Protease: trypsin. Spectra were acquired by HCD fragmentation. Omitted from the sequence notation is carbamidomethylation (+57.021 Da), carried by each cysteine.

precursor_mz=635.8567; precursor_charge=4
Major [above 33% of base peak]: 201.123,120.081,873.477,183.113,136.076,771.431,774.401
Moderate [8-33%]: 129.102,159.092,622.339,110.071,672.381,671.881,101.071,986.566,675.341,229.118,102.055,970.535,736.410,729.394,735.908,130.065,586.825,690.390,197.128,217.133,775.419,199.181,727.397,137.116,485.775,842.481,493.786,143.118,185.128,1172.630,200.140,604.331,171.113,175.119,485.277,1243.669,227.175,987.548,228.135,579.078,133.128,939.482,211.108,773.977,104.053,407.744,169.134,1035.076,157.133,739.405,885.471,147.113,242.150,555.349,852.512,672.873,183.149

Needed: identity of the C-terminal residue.
It is arginine (R).

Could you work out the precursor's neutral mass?
Take the m/z, subtract 1.00728, multiply what remains by 4, and you get 2539.398 Da.

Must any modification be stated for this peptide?
No, none to report.

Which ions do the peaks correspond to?
- 175.12: y1+
- 675.34: y5+
- 774.40: y6+
- 873.48: y7+
- 986.57: y8+
- 493.79: y8++
- 1172.63: y9+
- 586.83: y9++
- 1243.67: y10+
- 622.34: y10++
- 671.88: y11++
- 735.91: y12++
- 885.47: y15++
- 970.54: y17++
- 229.12: b2+
- 771.43: b7+
- 485.28: y8-NH3++
- 727.40: y12-NH3++
- 211.11: b2-H2O+
- 939.48: b9-H2O+
- 102.06: a1+
- 201.12: a2+
- 143.12: internal GL-CO
- 169.13: internal VP-CO
- 171.11: internal GL
- 197.13: internal VP
- 200.14: internal QV-CO
- 228.14: internal QV
- 242.15: internal LQ
- 101.07: Q immonium
- 120.08: F immonium
- 159.09: W immonium
- 672.38: y11++ M+1
- 736.41: y12++ M+1

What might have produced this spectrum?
{"EVPFKGLEGLQVAWLVVEKNER": "strong, 90%"}

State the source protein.
Mitogen-activated protein kinase kinase kinase 20 (MAP3K20, Q9NYL2), residues 203 to 224.

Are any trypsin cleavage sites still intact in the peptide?
2; cleavage was missed after K5 and K19.

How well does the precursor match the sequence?
The m/z should be 635.8522 in theory, so the error is +7.0 ppm.

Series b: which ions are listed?
b2 and b7.